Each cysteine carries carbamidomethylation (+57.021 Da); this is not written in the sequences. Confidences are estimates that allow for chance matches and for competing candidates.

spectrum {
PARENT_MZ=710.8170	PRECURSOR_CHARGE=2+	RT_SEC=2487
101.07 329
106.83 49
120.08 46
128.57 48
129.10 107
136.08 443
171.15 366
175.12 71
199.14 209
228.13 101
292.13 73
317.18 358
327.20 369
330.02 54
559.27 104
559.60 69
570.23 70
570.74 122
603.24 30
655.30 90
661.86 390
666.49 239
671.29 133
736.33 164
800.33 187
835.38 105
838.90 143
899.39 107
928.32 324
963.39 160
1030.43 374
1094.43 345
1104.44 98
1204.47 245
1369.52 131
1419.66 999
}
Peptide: VVQMYETM(ox)M(ox)TR
Posterior probability: 99%
Mass error: -0.1 ppm | Share of listed intensity explained: 50% | Source protein: Dynein-1, subspecies f (Dhc98D, Q9VAV5) | Species: Drosophila melanogaster | Measured neutral mass: 1419.619 Da | Order not shown by the fragments: M8-T10
Fragment annotation:
101.07 Q immonium
136.08 Y immonium
171.15 a2
175.12 y1
199.14 b2
327.20 b3
570.23 y4
603.24 y9-NH3++
671.29 y5
736.33 y6-CH4SO
800.33 y6
899.39 y7-CH4SO
963.39 y7
1030.43 y8-CH4SO
1094.43 y8
1204.47 y9-H2O

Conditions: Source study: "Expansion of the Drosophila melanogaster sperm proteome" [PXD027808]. Organism of origin: Drosophila melanogaster. Sample conditions: strain: w1118; material: sperm from seminal vesicles; time: 7 days old; medium: cornmeal medium. Enzymatic digestion was performed using trypsin. MS/MS acquired on Q Exactive.